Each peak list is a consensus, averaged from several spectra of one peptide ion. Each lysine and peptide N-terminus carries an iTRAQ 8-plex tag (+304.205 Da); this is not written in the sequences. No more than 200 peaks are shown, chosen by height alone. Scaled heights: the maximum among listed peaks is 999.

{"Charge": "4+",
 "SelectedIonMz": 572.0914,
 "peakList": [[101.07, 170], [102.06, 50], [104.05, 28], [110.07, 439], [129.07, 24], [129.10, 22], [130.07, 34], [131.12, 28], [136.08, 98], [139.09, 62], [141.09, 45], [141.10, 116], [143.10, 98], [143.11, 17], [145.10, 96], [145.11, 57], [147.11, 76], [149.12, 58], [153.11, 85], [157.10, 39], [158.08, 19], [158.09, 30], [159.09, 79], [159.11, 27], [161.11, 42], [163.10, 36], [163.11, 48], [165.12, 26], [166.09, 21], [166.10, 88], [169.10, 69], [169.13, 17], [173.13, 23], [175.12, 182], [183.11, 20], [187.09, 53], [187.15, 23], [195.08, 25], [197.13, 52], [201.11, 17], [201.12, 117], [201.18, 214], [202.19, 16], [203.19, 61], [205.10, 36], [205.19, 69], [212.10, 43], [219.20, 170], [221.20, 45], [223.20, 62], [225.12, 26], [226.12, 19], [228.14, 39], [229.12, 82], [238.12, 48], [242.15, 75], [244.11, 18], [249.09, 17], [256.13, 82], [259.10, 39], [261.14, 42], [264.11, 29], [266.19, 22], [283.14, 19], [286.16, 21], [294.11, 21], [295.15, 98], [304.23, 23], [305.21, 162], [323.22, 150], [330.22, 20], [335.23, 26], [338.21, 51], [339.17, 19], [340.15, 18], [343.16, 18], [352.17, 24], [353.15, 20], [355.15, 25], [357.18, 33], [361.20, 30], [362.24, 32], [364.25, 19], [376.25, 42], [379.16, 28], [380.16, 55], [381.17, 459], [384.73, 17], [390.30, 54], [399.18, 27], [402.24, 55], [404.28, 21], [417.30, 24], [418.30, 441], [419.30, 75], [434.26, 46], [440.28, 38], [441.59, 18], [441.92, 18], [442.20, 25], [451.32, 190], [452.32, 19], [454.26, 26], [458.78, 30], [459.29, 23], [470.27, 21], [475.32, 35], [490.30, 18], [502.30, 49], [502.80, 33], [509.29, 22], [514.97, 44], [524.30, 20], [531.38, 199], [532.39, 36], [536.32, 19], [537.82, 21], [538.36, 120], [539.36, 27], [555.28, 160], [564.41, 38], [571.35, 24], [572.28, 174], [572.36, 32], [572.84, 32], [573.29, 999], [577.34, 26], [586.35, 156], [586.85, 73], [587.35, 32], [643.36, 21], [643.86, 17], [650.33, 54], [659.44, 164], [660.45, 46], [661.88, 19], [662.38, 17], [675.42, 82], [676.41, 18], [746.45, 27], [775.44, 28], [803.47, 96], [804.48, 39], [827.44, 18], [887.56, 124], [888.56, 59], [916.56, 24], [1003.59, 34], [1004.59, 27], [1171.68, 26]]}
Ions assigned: 451.32 [y1 +K], 538.36 [y2 +S], 675.42 [y3 +H], 338.21 [y3++], 746.45 [y4 +A], 803.47 [y5 +G], 402.24 [y5++], 916.56 [y6 +I], 458.78 [y6++], 1003.59 [y7 +S], 502.30 [y7++], 537.82 [y8++ +A], 1171.68 [y9 +P], 586.35 [y9++], 643.36 [y10++ +N], 418.30 [b1 +I], 531.38 [b2 +I], 659.44 [b3 +Q], 887.56 [b5 +ID], 577.34 [y9-H2O++], 390.30 [a1], 238.12 [int PAS-H2O], 242.15 [int IGA], 256.13 [int PAS], 283.14 [int NPA], 343.16 [int DIN], 357.18 [int QID], 470.27 [int IQID], 101.07 [imm. Q], 110.07 [imm. H], 305.21 [intact tag], 419.30 [b1 13C], 452.32 [y1 13C], 459.29 [y6++ 13C], 502.80 [y7++ 13C], 532.39 [b2 13C], 539.36 [y2 13C], 586.85 [y9++ 13C], 587.35 [y9++ 13C2], 643.86 [y10++ 13C], 660.45 [b3 13C], 676.41 [y3 13C], 804.48 [y5 13C], 888.56 [b5 13C], 1004.59 [y7 13C]
Ranking:
1. IIQIDINPASIGAHSK, probability 99%
Modifications: only the fixed ones
Formula: C88[13C]14H173N27[15N]2O29
Monoisotopic mass: 2284.3364 Da
Matched intensity: 36%
Protein's organism: Escherichia coli
Order not shown by the fragments: I4-D5

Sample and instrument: The sample is from Escherichia coli. Fragmentation by HCD.